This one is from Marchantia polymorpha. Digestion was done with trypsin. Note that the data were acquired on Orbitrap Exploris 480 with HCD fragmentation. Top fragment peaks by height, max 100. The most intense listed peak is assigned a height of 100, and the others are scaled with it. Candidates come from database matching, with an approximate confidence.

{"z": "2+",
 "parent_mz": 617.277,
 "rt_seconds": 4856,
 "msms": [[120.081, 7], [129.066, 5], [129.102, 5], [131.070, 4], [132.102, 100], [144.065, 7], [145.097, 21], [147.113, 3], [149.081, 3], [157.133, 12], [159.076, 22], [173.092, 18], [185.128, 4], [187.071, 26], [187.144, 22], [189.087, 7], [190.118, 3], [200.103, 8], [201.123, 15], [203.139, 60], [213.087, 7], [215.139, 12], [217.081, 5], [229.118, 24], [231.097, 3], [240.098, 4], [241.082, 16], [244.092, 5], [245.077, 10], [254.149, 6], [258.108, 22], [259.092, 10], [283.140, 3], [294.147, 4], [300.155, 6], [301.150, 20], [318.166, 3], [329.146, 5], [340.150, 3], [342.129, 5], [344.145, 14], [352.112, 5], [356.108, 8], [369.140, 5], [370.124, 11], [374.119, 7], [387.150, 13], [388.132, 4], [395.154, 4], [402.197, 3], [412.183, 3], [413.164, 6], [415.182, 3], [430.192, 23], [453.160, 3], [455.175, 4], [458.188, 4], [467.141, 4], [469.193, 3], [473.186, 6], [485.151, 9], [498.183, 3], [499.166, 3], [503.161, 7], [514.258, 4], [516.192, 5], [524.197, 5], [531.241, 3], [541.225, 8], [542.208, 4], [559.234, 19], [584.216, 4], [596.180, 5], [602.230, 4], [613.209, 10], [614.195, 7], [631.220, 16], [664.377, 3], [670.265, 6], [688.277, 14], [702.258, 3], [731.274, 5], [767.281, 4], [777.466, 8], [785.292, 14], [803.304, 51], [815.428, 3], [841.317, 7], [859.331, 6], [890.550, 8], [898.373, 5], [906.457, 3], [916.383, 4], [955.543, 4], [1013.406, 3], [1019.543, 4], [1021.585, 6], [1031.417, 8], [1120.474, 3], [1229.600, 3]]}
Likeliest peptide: TAQEEEDLDAL
Probability: 0.99
Theoretical neutral mass: 1232.5408 Da
Intensity explained: 70%
Backbone bonds with an ion: 9 of 10
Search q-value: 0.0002
Measured neutral mass: 1232.539 Da
Termini: one end was not made by the enzyme
Residues the ladder does not order: T1-A2
Assignments:
m/z 132.102: y1
m/z 145.097: a2
m/z 159.076: int. DA-CO
m/z 173.092: b2
m/z 185.128: y2-H2O
m/z 187.071: int. DA
m/z 200.103: int. AQ
m/z 201.123: int. DL-CO
m/z 203.139: y2
m/z 217.081: int. ED-CO
m/z 229.118: int. DL
m/z 231.097: int. EE-CO
m/z 240.098: int. QE-H2O
m/z 241.082: int. EE-H2O
m/z 245.077: int. ED
m/z 258.108: int. QE
m/z 259.092: int. EE
m/z 283.140: b3-H2O
m/z 300.155: y3-H2O
m/z 301.150: b3
m/z 318.166: y3
m/z 329.146: int. AQE
m/z 344.145: int. DLD
m/z 356.108: int. EED-H2O
m/z 369.140: int. QEE-H2O
m/z 370.124: int. EEE-H2O
m/z 374.119: int. EED
m/z 387.150: int. QEE
m/z 388.132: int. EEE
m/z 402.197: a4
m/z 412.183: b4-H2O
m/z 413.164: b4-NH3
m/z 415.182: int. DLDA
m/z 430.192: b4
m/z 458.188: int. AQEE
m/z 473.186: int. EDLD
m/z 503.161: int. EEED
m/z 516.192: int. QEEE
m/z 531.241: a5
m/z 541.225: b5-H2O
m/z 542.208: b5-NH3
m/z 559.234: b5
m/z 670.265: b6-H2O
m/z 688.277: b6
m/z 785.292: b7-H2O
m/z 803.304: b7
m/z 898.373: b8-H2O
m/z 916.383: b8
m/z 1013.406: b9-H2O
m/z 1031.417: b9